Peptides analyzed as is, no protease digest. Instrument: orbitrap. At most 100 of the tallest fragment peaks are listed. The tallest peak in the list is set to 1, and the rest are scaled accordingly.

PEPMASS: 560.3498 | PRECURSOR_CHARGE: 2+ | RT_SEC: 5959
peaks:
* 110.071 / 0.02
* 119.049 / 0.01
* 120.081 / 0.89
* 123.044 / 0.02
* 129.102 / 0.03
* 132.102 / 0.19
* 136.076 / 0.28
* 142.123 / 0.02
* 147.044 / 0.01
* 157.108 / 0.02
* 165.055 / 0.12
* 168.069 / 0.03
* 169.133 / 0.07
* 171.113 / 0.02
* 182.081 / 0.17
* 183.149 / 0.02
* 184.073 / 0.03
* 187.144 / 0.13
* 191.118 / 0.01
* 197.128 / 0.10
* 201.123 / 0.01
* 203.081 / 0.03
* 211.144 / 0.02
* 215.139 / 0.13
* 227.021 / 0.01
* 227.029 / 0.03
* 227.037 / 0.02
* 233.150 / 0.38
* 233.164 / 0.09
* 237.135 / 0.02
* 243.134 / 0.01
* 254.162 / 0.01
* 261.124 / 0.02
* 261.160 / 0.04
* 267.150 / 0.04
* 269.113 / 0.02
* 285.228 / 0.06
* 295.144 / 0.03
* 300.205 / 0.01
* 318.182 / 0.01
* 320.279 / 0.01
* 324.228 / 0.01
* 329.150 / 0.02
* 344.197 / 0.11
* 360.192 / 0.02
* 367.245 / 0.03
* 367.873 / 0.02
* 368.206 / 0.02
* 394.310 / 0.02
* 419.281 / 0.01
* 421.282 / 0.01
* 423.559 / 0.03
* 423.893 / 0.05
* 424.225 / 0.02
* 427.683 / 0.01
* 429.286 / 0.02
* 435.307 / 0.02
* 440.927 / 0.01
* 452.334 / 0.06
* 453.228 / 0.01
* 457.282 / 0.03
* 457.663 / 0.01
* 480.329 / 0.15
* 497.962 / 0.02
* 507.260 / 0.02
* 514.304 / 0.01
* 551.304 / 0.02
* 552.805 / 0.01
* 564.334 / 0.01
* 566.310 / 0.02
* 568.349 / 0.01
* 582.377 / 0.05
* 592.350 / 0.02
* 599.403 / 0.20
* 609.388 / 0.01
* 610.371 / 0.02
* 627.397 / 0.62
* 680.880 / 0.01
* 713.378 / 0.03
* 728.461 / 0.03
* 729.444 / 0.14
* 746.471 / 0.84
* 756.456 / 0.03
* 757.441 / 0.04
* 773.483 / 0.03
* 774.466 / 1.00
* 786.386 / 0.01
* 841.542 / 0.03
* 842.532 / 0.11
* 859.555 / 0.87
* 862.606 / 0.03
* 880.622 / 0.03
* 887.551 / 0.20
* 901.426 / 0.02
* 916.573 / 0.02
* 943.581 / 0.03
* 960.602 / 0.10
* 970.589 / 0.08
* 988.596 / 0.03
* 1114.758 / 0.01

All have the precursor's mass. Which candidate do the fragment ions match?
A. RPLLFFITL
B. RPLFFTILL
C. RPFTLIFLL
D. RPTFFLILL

RPLLFFITL, candidate A. b and y ions matched to peaks: 9 for A, 5 for B, 3 for C and 3 for D.

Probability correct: 99%
Assignments: 774.466 [b6], 120.081 [F immonium], 859.555 [a7], 746.471 [a6], 627.397 [b5], 233.150 [y2], 887.551 [b7], 599.403 [a5], 132.102 [y1], 480.329 [b4], 215.139 [y2-H2O], 960.602 [a8], 233.164 [int(LF-CO)], 970.589 [b8-H2O], 452.334 [a4], 261.160 [int(LF)], 267.150 [int(FF-CO)], 757.441 [b6-NH3], 756.456 [b6-H2O], 988.596 [b8], 367.245 [b3], 295.144 [int(FF)], 237.135 [b2-NH3], 211.144 [int(PL)], 183.149 [int(PL-CO)], 610.371 [b5-NH3], 254.162 [b2], 609.388 [b5-H2O], 324.228 [int(PLL)]